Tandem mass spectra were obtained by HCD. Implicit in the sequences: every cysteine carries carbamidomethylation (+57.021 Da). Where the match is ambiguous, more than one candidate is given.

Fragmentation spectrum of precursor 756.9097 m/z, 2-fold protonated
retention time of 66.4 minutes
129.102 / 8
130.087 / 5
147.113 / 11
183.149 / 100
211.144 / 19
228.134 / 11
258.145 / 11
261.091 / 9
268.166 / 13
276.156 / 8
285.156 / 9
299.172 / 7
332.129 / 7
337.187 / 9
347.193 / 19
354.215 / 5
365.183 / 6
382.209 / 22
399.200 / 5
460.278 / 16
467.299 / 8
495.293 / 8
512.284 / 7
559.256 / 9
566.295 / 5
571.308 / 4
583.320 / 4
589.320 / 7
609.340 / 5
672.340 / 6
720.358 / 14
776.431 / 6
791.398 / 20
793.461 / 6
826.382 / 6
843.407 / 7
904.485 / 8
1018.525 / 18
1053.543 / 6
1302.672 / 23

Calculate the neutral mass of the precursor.
Neutral mass: 1511.805 Da; formula: (m/z − 1.00728) × 2.

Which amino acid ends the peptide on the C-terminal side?
That is lysine (K).

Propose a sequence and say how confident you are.
PIGNINLAMEIAEK
How sure: 0.99

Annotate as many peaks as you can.
| m/z | ion |
|---|---|
| 147.113 | y1 |
| 276.156 | y2 |
| 347.193 | y3 |
| 460.278 | y4 |
| 589.320 | y5 |
| 720.358 | y6 |
| 791.398 | y7 |
| 904.485 | y8 |
| 1018.525 | y9 |
| 1302.672 | y12 |
| 211.144 | b2 |
| 268.166 | b3 |
| 382.209 | b4 |
| 495.293 | b5 |
| 609.340 | b6 |
| 793.461 | b8 |
| 1053.543 | b10 |
| 129.102 | y1-H2O |
| 130.087 | y1-NH3 |
| 258.145 | y2-H2O |
| 571.308 | y5-H2O |
| 365.183 | b4-NH3 |
| 776.431 | b8-NH3 |
| 183.149 | a2 |
| 354.215 | a4 |
| 467.299 | a5 |
| 228.134 | int. NI |
| 261.091 | int. ME |
| 285.156 | int. IGN |
| 299.172 | int. NLA |
| 332.129 | int. AME |
| 399.200 | int. GNIN |

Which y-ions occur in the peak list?
y1, y2, y3, y4, y5, y6, y7, y8, y9 and y12.

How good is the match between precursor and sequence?
With a calculated m/z of 756.9082, the error comes to +2.0 ppm.

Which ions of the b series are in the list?
b2, b3, b4, b5, b6, b8 and b10.